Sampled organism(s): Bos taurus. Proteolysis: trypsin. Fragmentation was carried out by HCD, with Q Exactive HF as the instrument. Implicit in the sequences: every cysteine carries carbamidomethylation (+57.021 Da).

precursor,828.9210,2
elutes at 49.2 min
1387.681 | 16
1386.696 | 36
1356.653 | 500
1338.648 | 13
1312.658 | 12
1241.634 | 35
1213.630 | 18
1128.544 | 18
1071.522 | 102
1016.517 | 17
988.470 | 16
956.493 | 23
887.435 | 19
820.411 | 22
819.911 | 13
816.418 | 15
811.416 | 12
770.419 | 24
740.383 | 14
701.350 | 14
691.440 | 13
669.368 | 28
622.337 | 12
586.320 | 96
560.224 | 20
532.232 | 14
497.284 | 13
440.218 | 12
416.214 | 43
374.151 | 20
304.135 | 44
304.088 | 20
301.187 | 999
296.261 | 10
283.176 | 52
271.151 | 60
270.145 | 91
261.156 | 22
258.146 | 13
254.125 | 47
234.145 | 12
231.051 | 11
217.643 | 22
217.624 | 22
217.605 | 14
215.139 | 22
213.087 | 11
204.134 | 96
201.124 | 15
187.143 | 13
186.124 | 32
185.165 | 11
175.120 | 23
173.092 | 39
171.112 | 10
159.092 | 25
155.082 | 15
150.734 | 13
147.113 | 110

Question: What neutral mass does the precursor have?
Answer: 1655.827 Da = 2 × (m/z − 1.00728).

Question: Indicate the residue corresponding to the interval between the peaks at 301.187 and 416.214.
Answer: Delta = 115.027; match: aspartate (D) (residue mass 115.027).

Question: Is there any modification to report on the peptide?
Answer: The answer is no.

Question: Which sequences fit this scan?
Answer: NRPTSITWDGLDPGK
Probability: 0.99
Close rivals: none in contention

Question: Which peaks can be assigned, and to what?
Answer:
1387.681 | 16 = none
1386.696 | 36 = y13
1356.653 | 500 = b12
1338.648 | 13 = b12-H2O
1312.658 | 12 = none
1241.634 | 35 = b11
1213.630 | 18 = a11
1128.544 | 18 = b10
1071.522 | 102 = b9
1016.517 | 17 = none
988.470 | 16 = y9
956.493 | 23 = b8
887.435 | 19 = none
820.411 | 22 = precursor-NH3²⁺
819.911 | 13 = precursor-H2O²⁺
816.418 | 15 = none
811.416 | 12 = none
770.419 | 24 = b7
740.383 | 14 = none
701.350 | 14 = y7
691.440 | 13 = none
669.368 | 28 = b6
622.337 | 12 = none
586.320 | 96 = y6
560.224 | 20 = none
532.232 | 14 = none
497.284 | 13 = none
440.218 | 12 = none
416.214 | 43 = y4
374.151 | 20 = none
304.135 | 44 = none
304.088 | 20 = none
301.187 | 999 = y3
296.261 | 10 = none
283.176 | 52 = y3-H2O
271.151 | 60 = b2
270.145 | 91 = none
261.156 | 22 = none
258.146 | 13 = none
254.125 | 47 = b2-NH3
234.145 | 12 = none
231.051 | 11 = none
217.643 | 22 = none
217.624 | 22 = none
217.605 | 14 = none
215.139 | 22 = internal IT
213.087 | 11 = internal DP
204.134 | 96 = y2
201.124 | 15 = internal SI
187.143 | 13 = internal IT-CO
186.124 | 32 = y2-H2O
185.165 | 11 = none
175.120 | 23 = none
173.092 | 39 = none
171.112 | 10 = internal GL
159.092 | 25 = Imm-W
155.082 | 15 = internal PG
150.734 | 13 = none
147.113 | 110 = y1

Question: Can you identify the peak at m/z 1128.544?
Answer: That's b10 at m/z 1128.544, in other words the first 10 residues (NRPTSITWDG), charge 1+.

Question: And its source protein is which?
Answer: Phosphatidylethanolamine-binding protein 1 (PEBP1, P13696), residues 48 to 62.

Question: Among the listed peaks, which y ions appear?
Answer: y1, y2, y3, y4, y6, y7, y9 and y13.